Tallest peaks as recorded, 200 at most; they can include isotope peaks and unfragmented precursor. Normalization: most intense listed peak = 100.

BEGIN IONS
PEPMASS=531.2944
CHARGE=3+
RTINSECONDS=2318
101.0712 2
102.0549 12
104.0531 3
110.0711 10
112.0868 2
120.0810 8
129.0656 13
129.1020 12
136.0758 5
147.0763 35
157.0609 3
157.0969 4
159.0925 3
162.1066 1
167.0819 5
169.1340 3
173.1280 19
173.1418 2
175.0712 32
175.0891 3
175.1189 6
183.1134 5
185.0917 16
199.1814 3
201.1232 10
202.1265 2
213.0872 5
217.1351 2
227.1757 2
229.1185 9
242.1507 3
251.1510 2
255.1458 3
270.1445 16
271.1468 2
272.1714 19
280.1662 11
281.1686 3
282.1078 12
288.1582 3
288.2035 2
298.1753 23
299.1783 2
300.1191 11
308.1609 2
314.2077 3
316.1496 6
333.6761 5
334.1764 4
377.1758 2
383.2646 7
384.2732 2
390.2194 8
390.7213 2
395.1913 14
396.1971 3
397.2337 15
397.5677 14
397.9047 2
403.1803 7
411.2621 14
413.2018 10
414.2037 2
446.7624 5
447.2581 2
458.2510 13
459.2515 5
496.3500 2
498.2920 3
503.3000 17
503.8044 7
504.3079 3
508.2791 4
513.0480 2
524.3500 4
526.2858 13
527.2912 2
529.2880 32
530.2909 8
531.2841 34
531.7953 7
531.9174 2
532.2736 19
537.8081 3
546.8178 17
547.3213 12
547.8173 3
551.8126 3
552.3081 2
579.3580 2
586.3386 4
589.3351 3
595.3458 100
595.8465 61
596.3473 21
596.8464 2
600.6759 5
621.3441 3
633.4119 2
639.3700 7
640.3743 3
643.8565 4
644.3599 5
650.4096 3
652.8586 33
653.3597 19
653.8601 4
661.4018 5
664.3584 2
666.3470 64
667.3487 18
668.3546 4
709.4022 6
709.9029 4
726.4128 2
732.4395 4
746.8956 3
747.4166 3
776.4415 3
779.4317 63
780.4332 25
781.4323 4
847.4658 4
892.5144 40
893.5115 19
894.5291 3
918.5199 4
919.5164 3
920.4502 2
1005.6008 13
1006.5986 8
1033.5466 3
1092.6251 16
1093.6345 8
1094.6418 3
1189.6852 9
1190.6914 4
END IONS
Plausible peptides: {"SSIDPSLILHAWPR": "very high, 99%"}
Calculated mass: 1590.8518 Da | Precursor mass error: +6.0 ppm | Cleavages seen: 12 of 13 | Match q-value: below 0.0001 | Organism: Akkermansia muciniphila
Assignments:
y1 175.1189
y2 272.1714
y3 458.2510
y4 529.2880
y5 666.3470
y5²⁺ 333.6761
y6 779.4317
y6²⁺ 390.2194
y7 892.5144
y7²⁺ 446.7624
y8 1005.6008
y8²⁺ 503.3000
y9 1092.6251
y9²⁺ 546.8178
y10 1189.6852
y10²⁺ 595.3458
y11²⁺ 652.8586
y12²⁺ 709.4022
b2 175.0712
b3 288.1582
b4 403.1803
y2-NH3 255.1458
y9-H2O²⁺ 537.8081
y10-H2O²⁺ 586.3386
y11-H2O²⁺ 643.8565
b2-H2O 157.0609
b3-H2O 270.1445
a2 147.0763
PS-CO internal 157.0969
PS-H2O internal 167.0819
SI-CO internal 173.1280
SI-H2O internal 183.1134
PS internal 185.0917
LI-CO internal 199.1814
SI internal 201.1232
DP internal 213.0872
LI internal 227.1757
ID internal 229.1185
LH internal 251.1510
PSL-H2O internal 280.1662
DPS-H2O internal 282.1078
PSL internal 298.1753
DPS internal 300.1191
SLI internal 314.2077
SID internal 316.1496
PSLI internal 411.2621
SIDP internal 413.2018
PSLILH internal 661.4018
Imm-H 110.0711
Imm-R-NH3 112.0868
Imm-W 159.0925
SI internal isotope 202.1265
b3-H2O isotope 271.1468
PSL-H2O internal isotope 281.1686
PSL internal isotope 299.1783
y5²⁺ isotope 334.1764
y6²⁺ isotope 390.7213
SIDP internal isotope 414.2037
y3 isotope 459.2515
y8²⁺ isotope 503.8044
y8²⁺ 2nd isotope 504.3079
y4 isotope 530.2909
y9²⁺ isotope 547.3213
y10²⁺ isotope 595.8465
y10²⁺ 2nd isotope 596.3473
y10²⁺ 3rd isotope 596.8464
y11-H2O²⁺ isotope 644.3599
y11²⁺ isotope 653.3597
y11²⁺ 2nd isotope 653.8601
y5 isotope 667.3487
y5 2nd isotope 668.3546
y12²⁺ isotope 709.9029
y6 isotope 780.4332
y6 2nd isotope 781.4323
y7 isotope 893.5115
y8 isotope 1006.5986
y9 isotope 1093.6345
y9 2nd isotope 1094.6418
y10 isotope 1190.6914

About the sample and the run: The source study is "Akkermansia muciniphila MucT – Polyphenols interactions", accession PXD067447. The sample was sourced from Akkermansia muciniphila ATCC BAA-835. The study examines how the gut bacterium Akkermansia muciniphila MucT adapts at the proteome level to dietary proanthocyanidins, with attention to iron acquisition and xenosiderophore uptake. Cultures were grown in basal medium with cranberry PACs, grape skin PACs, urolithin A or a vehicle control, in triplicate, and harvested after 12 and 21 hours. Sample details: strain: MucT (ATCC BAA-835); material: cells; medium: basal medium; treatment: vehicle control; time: 12 h. Protease used: trypsin. The fragmentation method was HCD, and the measurements were made on Orbitrap Exploris 480.